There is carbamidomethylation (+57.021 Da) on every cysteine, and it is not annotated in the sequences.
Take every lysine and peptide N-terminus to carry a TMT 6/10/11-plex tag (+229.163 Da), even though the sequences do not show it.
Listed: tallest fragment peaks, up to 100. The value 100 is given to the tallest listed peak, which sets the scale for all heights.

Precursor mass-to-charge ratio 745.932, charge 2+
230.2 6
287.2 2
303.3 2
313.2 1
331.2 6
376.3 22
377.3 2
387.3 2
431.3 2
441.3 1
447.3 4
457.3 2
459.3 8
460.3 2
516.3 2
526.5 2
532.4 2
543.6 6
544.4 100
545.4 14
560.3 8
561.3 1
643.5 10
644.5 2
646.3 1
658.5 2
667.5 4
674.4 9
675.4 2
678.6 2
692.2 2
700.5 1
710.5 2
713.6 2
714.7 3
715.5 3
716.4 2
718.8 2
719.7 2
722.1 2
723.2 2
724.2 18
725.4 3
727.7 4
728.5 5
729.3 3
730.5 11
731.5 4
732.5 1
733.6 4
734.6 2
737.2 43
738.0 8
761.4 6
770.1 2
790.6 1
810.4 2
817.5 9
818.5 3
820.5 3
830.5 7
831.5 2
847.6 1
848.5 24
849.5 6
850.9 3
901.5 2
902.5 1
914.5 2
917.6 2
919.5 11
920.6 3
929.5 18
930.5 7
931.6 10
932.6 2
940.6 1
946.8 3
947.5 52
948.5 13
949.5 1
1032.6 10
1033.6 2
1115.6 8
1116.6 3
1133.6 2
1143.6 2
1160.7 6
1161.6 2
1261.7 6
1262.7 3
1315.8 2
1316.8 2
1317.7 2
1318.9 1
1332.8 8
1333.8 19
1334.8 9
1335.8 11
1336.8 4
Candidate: TQTNSSVPAK
Assignment confidence: almost certain
Mods: only the fixed ones | Theoretical neutral mass: 1489.8506 Da | Organism: Homo sapiens | Measured neutral mass: 1489.849 Da | Residues the ladder does not order: none
Matched peaks: b1+ = 331.2 | y1+ = 376.3 | y1+ iso1 = 377.3 | y2+ = 447.3 | b2+ = 459.3 | b2+ iso1 = 460.3 | y3-H2O+ = 526.5 | a3+ = 532.4 | y3+ = 544.4 | y3+ iso1 = 545.4 | b3+ = 560.3 | b3+ iso1 = 561.3 | y4+ = 643.5 | y4+ iso1 = 644.5 | b4+ = 674.4 | b4+ iso1 = 675.4 | y5+ = 730.5 | y5+ iso1 = 731.5 | parent-H2O++ = 737.2 | b5+ = 761.4 | y6+ = 817.5 | y6+ iso1 = 818.5 | a6+ = 820.5 | b6-H2O+ = 830.5 | b6+ = 848.5 | b6+ iso1 = 849.5 | a7+ = 919.5 | b7-H2O+ = 929.5 | y7+ = 931.6 | y7+ iso1 = 932.6 | b7+ = 947.5 | b7+ iso1 = 948.5 | y8+ = 1032.6 | y8+ iso1 = 1033.6 | b9+ = 1115.6 | b9+ iso1 = 1116.6 | y9+ = 1160.7 | y9+ iso1 = 1161.6

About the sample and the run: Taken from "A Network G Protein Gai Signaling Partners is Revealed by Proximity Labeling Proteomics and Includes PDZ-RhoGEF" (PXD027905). This sample is of Homo sapiens origin. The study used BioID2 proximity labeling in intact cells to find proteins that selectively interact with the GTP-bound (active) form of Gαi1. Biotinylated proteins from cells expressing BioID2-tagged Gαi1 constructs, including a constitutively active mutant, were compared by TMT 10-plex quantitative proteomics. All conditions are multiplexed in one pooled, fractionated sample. The proteins had been digested by trypsin. How were the spectra acquired? On Orbitrap Fusion, using CID. Expect fragment mass errors of up to 0.5 m/z.